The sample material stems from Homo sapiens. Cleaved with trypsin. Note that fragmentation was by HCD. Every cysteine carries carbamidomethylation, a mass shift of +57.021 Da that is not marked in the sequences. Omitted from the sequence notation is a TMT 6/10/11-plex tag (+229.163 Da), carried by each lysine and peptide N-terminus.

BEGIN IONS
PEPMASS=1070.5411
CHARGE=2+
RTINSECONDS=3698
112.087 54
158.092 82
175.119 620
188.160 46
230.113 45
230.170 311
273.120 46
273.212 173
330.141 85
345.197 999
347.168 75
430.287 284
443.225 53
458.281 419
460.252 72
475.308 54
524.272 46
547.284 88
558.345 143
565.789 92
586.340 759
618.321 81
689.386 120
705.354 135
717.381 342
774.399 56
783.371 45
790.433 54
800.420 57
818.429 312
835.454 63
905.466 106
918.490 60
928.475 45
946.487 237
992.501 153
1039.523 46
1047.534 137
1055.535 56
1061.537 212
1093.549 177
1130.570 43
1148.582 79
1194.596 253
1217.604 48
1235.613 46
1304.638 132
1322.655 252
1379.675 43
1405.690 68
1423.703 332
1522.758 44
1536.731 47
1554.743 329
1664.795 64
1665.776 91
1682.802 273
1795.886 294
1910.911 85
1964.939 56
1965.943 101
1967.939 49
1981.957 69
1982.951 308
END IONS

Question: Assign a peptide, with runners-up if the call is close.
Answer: DIQMTQTTSSLSASLGDR
ID confidence: confident
Other candidates: none in contention

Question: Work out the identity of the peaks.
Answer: 175.119 y1, 347.168 y3, 460.252 y4, 547.284 y5, 618.321 y6, 705.354 y7, 905.466 y9, 992.501 y10, 1093.549 y11, 1194.596 y12, 1423.703 y14, 1554.743 y15, 1682.802 y16, 1795.886 y17, 345.197 b1, 458.281 b2, 586.340 b3, 717.381 b4, 818.429 b5, 946.487 b6, 1047.534 b7, 1148.582 b8, 1235.613 b9, 1322.655 b10, 1522.758 b12, 158.092 y1-NH3, 273.120 y2-NH3, 330.141 y3-NH3, 443.225 y4-NH3, 1405.690 y14-H2O, 1536.731 y15-H2O, 1664.795 y16-H2O, 1665.776 y16-NH3, 800.420 b5-H2O, 928.475 b6-H2O, 1130.570 b8-H2O, 1217.604 b9-H2O, 1304.638 b10-H2O, 430.287 a2, 558.345 a3, 689.386 a4, 790.433 a5, 918.490 a6, 1061.537 prec-H2O 2+, 230.113 TQ internal, 112.087 R-NH3 immonium, 230.170 tag ion

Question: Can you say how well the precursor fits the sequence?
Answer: The m/z should be 1070.5413 in theory, so the error is -0.2 ppm.

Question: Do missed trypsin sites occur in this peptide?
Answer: Zero.